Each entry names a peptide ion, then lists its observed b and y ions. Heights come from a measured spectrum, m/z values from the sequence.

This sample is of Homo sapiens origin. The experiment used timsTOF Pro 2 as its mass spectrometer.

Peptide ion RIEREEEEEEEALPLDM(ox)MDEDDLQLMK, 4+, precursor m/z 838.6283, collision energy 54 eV
(278.153, 66) (y2)
(391.237, 46) (y3)
(519.296, 55) (y4)
(536.257, 76) (b8 2+)
(632.380, 43) (y5)
(665.299, 77) (b10 2+)
(692.793, 9) (y11 2+)
(729.821, 28) (b11 2+)
(747.407, 50) (y6)
(765.339, 50) (b12 2+)
(821.881, 48) (b13 2+)
(862.434, 28) (y7)
(870.408, 100) (b14 2+)
(926.950, 65) (b15 2+)
(984.463, 52) (b16 2+)
(991.477, 25) (y8)
(1057.981, 38) (b17 2+)
(1106.503, 7) (y9)
(1237.544, 15) (y10)
(1360.563, 59) (b22 2+)
(1384.579, 27) (y11)
(1499.606, 10) (y12)

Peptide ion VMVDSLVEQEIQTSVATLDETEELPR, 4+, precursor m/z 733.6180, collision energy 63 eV
(330.185, 83) (b3)
(532.244, 53) (b5)
(643.341, 100) (y5)
(645.328, 100) (b6)
(744.389, 69) (y6)
(780.891, 58) (y14 2+)
(873.431, 14) (y7)
(988.458, 17) (y8)
(1001.497, 62) (b9)
(1273.627, 48) (y11)

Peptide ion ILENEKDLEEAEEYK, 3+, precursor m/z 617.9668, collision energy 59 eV
(227.175, 50) (b2)
(310.176, 64) (y2)
(439.219, 46) (y3)
(449.195, 20) (y7 2+)
(470.261, 10) (b4)
(478.258, 18) (b8 2+)
(568.261, 65) (y4)
(599.304, 9) (b5)
(627.298, 55) (y10 2+)
(639.298, 98) (y5)
(707.341, 27) (b12 2+)
(727.398, 10) (b6)
(748.841, 21) (y12 2+)
(768.341, 84) (y6)
(813.362, 24) (y13 2+)
(842.425, 37) (b7)
(853.394, 4) (b14 2+)
(869.905, 39) (y14 2+)
(897.384, 70) (y7)
(955.509, 13) (b8)
(1010.468, 59) (y8)
(1125.495, 100) (y9)
(1253.590, 90) (y10)
(1382.632, 24) (y11)
(1496.675, 21) (y12)
(1625.718, 9) (y13)

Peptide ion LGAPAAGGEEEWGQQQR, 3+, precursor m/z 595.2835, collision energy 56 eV
(171.113, 29) (b2)
(303.178, 20) (y2)
(339.203, 20) (b4)
(410.240, 33) (b5)
(431.236, 28) (y3)
(538.298, 4) (b7)
(559.295, 24) (y4)
(595.320, 11) (b8)
(616.316, 100) (y5)
(724.362, 9) (b9)
(802.395, 30) (y6)
(853.405, 19) (b10)
(931.438, 38) (y7)
(982.448, 14) (b11)
(1060.481, 21) (y8)
(1374.603, 24) (y12)

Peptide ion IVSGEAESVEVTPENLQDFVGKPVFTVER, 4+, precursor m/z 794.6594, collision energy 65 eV
(175.119, 11) (y1)
(213.160, 26) (b2)
(300.192, 20) (b3)
(304.162, 12) (y2)
(357.213, 3) (b4)
(403.230, 15) (y3)
(486.256, 5) (b5)
(488.285, 13) (y8 2+)
(504.278, 28) (y4)
(557.293, 9) (b6)
(566.330, 20) (y10 2+)
(639.864, 21) (y11 2+)
(651.346, 16) (y5)
(686.336, 17) (b7)
(697.377, 13) (y12 2+)
(750.414, 14) (y6)
(761.407, 17) (y13 2+)
(773.368, 11) (b8)
(817.949, 14) (y14 2+)
(847.467, 100) (y7)
(872.436, 23) (b9)
(874.970, 18) (y15 2+)
(939.491, 14) (y16 2+)
(975.562, 20) (y8)
(988.018, 44) (y17 2+)
(1001.479, 12) (b10)
(1032.584, 24) (y9)
(1038.542, 14) (y18 2+)
(1088.076, 18) (y19 2+)
(1100.547, 12) (b11)
(1131.652, 6) (y10)
(1201.595, 2) (b12)
(1245.647, 20) (y22 2+)
(1278.720, 11) (y11)
(1393.747, 12) (y12)
(1521.806, 18) (y13)
(1634.890, 9) (y14)
(1748.933, 5) (y15)
(1782.876, 10) (b17)
(1975.028, 11) (y17)

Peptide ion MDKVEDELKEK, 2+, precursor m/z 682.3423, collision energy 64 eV
(247.075, 27) (b2)
(276.155, 25) (y2)
(375.170, 10) (b3)
(404.250, 37) (y3)
(474.238, 6) (b4)
(517.334, 11) (y4)
(603.281, 17) (b5)
(646.377, 19) (y5)
(761.404, 43) (y6)
(847.350, 7) (b7)
(890.447, 100) (y7)
(989.515, 18) (y8)
(1117.610, 15) (y9)
(1217.572, 5) (b10)
(1232.637, 8) (y10)

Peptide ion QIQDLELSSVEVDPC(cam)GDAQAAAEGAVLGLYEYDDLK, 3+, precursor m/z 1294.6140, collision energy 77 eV
(260.197, 67) (y2)
(370.208, 71) (b3)
(375.224, 87) (y3)
(485.235, 92) (b4)
(490.251, 70) (y4)
(653.314, 62) (y5)
(727.362, 56) (b6)
(728.372, 51) (y13 2+)
(782.357, 33) (y6)
(828.412, 57) (y15 2+)
(840.446, 29) (b7)
(927.478, 41) (b8)
(945.420, 64) (y7)
(1056.510, 46) (y20 2+)
(1058.504, 55) (y8)
(1113.579, 60) (b10)
(1115.526, 100) (y9)
(1165.036, 49) (y22 2+)
(1213.563, 52) (y23 2+)
(1228.610, 37) (y10)
(1271.076, 90) (y24 2+)
(1327.678, 31) (y11)
(1341.690, 52) (b12)
(1455.737, 28) (y13)
(1456.717, 24) (b13)
(1478.182, 52) (y28 2+)
(1584.779, 30) (y14)
(1726.853, 29) (y16)

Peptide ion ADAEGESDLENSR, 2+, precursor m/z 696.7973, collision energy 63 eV
(175.119, 9) (y1)
(187.071, 28) (b2)
(258.108, 15) (b3)
(262.151, 16) (y2)
(376.194, 24) (y3)
(387.151, 6) (b4)
(444.173, 3) (b5)
(505.237, 22) (y4)
(573.215, 8) (b6)
(618.321, 38) (y5)
(660.247, 4) (b7)
(733.348, 34) (y6)
(775.274, 6) (b8)
(820.380, 100) (y7)
(949.422, 37) (y8)
(1006.444, 60) (y9)
(1131.444, 1) (b11)
(1135.486, 20) (y10)
(1206.523, 19) (y11)
(1321.550, 4) (y12)

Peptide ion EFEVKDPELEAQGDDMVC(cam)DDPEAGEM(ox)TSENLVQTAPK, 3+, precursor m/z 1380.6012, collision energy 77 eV
(244.166, 83) (y2)
(277.118, 32) (b2)
(315.203, 43) (y3)
(406.161, 34) (b3)
(416.250, 100) (y4)
(505.229, 37) (b4)
(544.309, 48) (y5)
(608.790, 52) (b10 2+)
(633.324, 16) (b5)
(643.377, 27) (y6)
(644.309, 45) (b11 2+)
(732.356, 30) (y13 2+)
(748.351, 48) (b6)
(756.461, 22) (y7)
(796.385, 35) (y15 2+)
(845.404, 26) (b7)
(851.876, 6) (b15 2+)
(860.907, 29) (y16 2+)
(870.504, 31) (y8)
(909.433, 32) (y17 2+)
(974.447, 27) (b8)
(999.547, 12) (y9)
(1086.579, 25) (y10)
(1087.531, 20) (b9)
(1104.475, 38) (y20 2+)
(1161.973, 26) (b20 2+)
(1187.627, 13) (y11)
(1216.573, 15) (b10)
(1219.530, 33) (y22 2+)
(1287.610, 37) (b11)
(1310.539, 26) (b23 2+)
(1415.669, 34) (b12)
(1462.615, 21) (y27 2+)
(1520.726, 19) (y14)
(1587.717, 25) (b14)
(1591.763, 30) (y15)
(1696.726, 30) (y31 2+)
(1749.213, 25) (b31 2+)
(1798.747, 51) (b32 2+)
(1817.859, 24) (y17)
(1948.819, 17) (b35 2+)

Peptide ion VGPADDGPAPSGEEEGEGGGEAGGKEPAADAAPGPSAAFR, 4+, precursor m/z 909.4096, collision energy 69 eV
(254.150, 20) (b3)
(322.187, 15) (y2)
(324.677, 25) (y6 2+)
(325.187, 39) (b4)
(393.224, 29) (y3)
(401.714, 28) (y8 2+)
(437.233, 18) (y9 2+)
(440.214, 22) (b5)
(464.262, 13) (y4)
(530.265, 12) (y11 2+)
(551.294, 43) (y5)
(555.241, 16) (b6)
(601.302, 21) (y13 2+)
(612.262, 14) (b7)
(648.346, 50) (y6)
(649.828, 17) (y14 2+)
(705.368, 77) (y7)
(709.315, 14) (b8)
(780.352, 41) (b9)
(802.421, 100) (y8)
(806.908, 13) (y17 2+)
(835.418, 16) (y18 2+)
(873.458, 20) (y9)
(877.405, 5) (b10)
(935.458, 7) (y20 2+)
(944.495, 19) (y10)
(963.969, 20) (y21 2+)
(964.437, 23) (b11)
(992.480, 21) (y22 2+)
(1020.990, 18) (y23 2+)
(1021.458, 13) (b12)
(1059.522, 12) (y11)
(1085.512, 15) (y24 2+)
(1104.470, 16) (b25 2+)
(1114.022, 16) (y25 2+)
(1130.559, 6) (y12)
(1150.501, 4) (b13)
(1168.991, 15) (b26 2+)
(1201.596, 2) (y13)
(1253.036, 4) (b28 2+)
(1279.544, 12) (b14)
(1298.649, 13) (y14)
(1336.097, 16) (y29 2+)
(1346.068, 13) (b30 2+)
(1381.587, 6) (b31 2+)
(1408.586, 15) (b15)
(1427.691, 10) (y15)
(1465.608, 7) (b16)
(1594.650, 6) (b17)
(1965.794, 10) (b22)